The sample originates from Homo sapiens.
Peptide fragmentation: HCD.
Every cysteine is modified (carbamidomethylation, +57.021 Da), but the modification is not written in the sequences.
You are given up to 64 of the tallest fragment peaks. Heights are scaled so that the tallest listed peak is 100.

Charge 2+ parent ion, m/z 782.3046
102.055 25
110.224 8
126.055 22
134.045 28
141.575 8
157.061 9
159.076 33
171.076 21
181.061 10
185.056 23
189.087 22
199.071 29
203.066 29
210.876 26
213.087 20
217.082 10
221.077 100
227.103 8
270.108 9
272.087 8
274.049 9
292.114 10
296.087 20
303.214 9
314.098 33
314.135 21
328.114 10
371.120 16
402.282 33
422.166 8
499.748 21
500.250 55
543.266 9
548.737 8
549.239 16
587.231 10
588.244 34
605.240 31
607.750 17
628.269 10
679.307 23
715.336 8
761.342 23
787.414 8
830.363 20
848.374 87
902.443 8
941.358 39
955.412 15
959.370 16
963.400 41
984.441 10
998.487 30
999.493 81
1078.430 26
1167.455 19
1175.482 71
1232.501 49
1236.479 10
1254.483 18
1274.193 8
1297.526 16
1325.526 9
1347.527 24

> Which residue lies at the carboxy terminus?
Aspartate [D].

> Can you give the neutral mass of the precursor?
1562.595 Da, found by subtracting 1.00728 from the m/z and multiplying the difference by 2.

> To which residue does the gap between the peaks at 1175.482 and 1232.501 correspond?
Observed 57.019, residue mass 57.021, matched to glycine (G).

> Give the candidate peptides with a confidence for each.
ESDGPDDSRPESASD
How sure: confident
Lower-ranked matches: nothing close

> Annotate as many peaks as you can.
102.06 a1 | 134.05 y1 | 159.08 int. SA | 189.09 a2 | 199.07 b2-H2O | 203.07 y2-H2O | 213.09 int. PD | 217.08 b2 | 221.08 y2 | 227.10 int. PE | 270.11 int. DGP | 292.11 y3 | 314.10 b3-H2O | 314.14 int. PES | 328.11 int. PDD | 371.12 b4-H2O | 587.23 y6-H2O | 588.24 y11^2 | 605.24 y6 | 607.75 y12-H2O^2 | 761.34 y7 | 830.36 y8-H2O | 848.37 y8 | 941.36 b9-H2O | 959.37 b9 | 963.40 y9 | 1078.43 y10 | 1167.46 b11-H2O | 1175.48 y11 | 1232.50 y12 | 1254.48 b12-H2O | 1325.53 b13-H2O | 1347.53 y13

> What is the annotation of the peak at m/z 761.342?
Identity of m/z 761.342: y7 - the last 7 residues (RPESASD), charge 1+.